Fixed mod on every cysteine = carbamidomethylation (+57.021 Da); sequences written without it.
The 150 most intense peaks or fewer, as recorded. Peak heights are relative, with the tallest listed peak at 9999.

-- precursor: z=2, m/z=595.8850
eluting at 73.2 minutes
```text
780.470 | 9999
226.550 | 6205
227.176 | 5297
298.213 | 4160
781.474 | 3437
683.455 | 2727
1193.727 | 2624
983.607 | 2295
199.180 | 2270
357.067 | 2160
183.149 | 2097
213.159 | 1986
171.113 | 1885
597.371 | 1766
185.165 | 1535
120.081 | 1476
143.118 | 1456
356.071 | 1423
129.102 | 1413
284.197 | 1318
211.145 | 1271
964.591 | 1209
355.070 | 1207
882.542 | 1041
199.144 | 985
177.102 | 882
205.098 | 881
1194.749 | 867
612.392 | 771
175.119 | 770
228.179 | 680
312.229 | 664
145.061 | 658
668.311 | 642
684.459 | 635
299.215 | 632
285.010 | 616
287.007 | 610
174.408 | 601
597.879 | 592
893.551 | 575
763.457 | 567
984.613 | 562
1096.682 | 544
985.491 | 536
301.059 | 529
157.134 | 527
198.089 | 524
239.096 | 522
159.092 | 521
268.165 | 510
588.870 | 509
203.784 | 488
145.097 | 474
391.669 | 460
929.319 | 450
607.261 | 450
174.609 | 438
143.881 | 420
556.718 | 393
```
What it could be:
#1 LLAIPAPLVQR	high, 99%
Calculated mass: 1189.7547 Da
From protein: GMP synthase [glutamine-hydrolyzing] (FOMPIDRAFT_1161212, S8E9L4)
Position in protein: 404-414
Stretches of unproven order: P5-A6, P7-Q10
Peak annotations: 175.119 is y1; 612.392 is y5; 780.470 is y7; 893.551 is y8; 964.591 is y9; 227.176 is b2; 298.213 is b3; 763.457 is y7-17; 199.180 is a2; 228.179 is b2 M+1; 299.215 is b3 M+1; 781.474 is y7 M+1

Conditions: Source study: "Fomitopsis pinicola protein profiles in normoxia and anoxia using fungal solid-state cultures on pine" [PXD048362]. Sample: Fomitopsis pinicola. The sample was digested using trypsin. The spectra were recorded on Orbitrap Exploris 480.